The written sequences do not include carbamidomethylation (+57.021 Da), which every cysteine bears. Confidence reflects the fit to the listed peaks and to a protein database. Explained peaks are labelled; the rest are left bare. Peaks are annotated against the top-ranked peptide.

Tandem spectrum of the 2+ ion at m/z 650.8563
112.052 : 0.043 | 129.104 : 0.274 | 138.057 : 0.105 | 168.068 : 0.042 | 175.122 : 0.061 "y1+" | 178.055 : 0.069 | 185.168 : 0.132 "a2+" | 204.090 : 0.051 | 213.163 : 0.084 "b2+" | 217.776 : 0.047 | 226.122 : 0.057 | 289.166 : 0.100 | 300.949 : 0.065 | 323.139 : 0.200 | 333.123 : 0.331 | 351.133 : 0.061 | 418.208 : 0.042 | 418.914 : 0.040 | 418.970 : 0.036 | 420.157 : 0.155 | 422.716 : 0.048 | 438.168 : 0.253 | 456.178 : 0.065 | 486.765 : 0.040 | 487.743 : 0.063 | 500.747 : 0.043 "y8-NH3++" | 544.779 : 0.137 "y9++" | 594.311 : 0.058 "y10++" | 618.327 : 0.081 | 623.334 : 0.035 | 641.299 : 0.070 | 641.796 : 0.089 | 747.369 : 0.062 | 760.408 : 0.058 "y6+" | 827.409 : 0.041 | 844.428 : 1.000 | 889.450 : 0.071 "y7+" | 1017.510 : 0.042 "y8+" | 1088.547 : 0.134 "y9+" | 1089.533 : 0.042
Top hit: LVAQEQAEKER
Estimated probability: 0.99
Runners-up: none
Chemical formula: C54H93N17O20
Theoretical neutral mass: 1299.6783 Da
Precursor error: +15.2 ppm
Share of listed intensity explained: 19%
Cleavages seen: 6 of 10
Measured neutral mass: 1299.698 Da

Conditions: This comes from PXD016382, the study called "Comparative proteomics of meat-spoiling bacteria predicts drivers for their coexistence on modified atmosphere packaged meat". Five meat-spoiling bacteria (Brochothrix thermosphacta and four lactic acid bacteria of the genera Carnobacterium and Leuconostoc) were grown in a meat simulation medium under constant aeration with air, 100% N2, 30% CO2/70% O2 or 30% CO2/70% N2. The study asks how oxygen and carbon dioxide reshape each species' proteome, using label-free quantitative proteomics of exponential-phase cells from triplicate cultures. Sample details: material: bacterial cells; medium: meat simulation medium; time: exponential growth phase. Enzyme used for proteolysis: trypsin. Instrument: Q Exactive HF-X; fragmentation: HCD.